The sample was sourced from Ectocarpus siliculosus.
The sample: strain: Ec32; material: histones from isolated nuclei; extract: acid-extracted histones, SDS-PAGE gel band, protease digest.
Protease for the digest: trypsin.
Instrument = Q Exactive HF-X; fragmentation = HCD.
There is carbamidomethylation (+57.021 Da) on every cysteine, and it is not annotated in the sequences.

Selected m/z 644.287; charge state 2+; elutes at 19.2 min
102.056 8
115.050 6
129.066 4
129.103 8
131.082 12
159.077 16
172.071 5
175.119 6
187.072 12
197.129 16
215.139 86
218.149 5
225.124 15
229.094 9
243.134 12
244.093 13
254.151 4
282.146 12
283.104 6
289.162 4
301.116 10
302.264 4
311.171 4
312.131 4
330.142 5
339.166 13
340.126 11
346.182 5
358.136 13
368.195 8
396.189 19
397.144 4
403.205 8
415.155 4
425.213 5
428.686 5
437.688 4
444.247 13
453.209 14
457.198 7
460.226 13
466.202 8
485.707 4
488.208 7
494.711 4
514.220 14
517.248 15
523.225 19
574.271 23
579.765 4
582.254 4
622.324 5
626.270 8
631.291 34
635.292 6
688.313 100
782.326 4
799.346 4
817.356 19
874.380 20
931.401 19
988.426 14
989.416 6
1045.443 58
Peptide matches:
- EIGGGGEGGGGGGGGGR, probability 0.99
PTMs: none
Formula: C48H78N20O22
Intensity explained: 80%
Protein's organism: Ectocarpus siliculosus
Observed mass: 1286.559 Da
Fragment ions: y_10+ = 688.313, a_2+ = 215.139, y_15+ = 1045.443, y_9+ = 631.291, y_8+ = 574.271, y_12+ = 874.380, y_13+ = 931.401, y_11+ = 817.356, b_5-H2O+ = 396.189, y_15++ = 523.225, internal GE-CO = 159.077, b_2-H2O+ = 225.124, y_7+ = 517.248, y_15-H2O++ = 514.220, y_14+ = 988.426, b_6-H2O+ = 453.209, b_4-H2O+ = 339.166, internal GGE = 244.093, y_6+ = 460.226, b_2+ = 243.134, b_3-H2O+ = 282.146, internal GE = 187.072, internal GGGE = 301.116, internal GGGG = 229.094, a_1+ = 102.056, y_5+ = 403.205, y_13++ = 466.202, y_13-H2O++ = 457.198, y_1+ = 175.119, internal GG = 115.050, internal GGG = 172.071, y_4+ = 346.182, y_12-H2O++ = 428.686, y_16++ = 579.765, y_14-H2O++ = 485.707, y_11-H2O+ = 799.346, y_14++ = 494.711, b_7-H2O+ = 582.254, y_12++ = 437.688, y_3+ = 289.162